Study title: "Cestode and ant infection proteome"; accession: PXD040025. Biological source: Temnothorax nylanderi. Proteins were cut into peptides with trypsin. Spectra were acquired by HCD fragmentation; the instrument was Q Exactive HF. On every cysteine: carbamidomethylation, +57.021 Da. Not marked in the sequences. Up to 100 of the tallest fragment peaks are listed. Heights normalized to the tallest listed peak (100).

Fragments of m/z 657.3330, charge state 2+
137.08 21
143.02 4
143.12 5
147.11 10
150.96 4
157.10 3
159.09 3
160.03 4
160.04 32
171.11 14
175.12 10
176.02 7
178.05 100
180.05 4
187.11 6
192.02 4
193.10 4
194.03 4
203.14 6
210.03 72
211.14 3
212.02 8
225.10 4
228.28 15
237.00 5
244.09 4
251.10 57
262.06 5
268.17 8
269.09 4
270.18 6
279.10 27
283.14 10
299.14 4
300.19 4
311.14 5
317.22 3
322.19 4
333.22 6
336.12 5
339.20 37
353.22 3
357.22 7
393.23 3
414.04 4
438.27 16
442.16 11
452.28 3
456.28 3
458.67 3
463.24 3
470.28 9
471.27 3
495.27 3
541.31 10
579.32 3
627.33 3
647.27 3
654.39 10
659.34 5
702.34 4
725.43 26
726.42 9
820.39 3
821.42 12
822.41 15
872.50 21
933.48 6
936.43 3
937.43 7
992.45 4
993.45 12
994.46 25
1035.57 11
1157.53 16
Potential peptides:
1. DYYFALAHSVK, high, 99%
Molecular formula: C63H88N14O17
Mass error: +4.8 ppm
Share of listed intensity explained: 25%
Bond coverage: 8 of 10
Neutral mass: 1312.651 Da
Order taken from the database: D1-Y2, S9-V10
Assignments:
m/z 147.11: y1
m/z 333.22: y3
m/z 470.28: y4
m/z 541.31: y5
m/z 654.39: y6
m/z 725.43: y7
m/z 872.50: y8
m/z 1035.57: y9
m/z 279.10: b2
m/z 442.16: b3
m/z 251.10: a2
m/z 322.19: internal LAH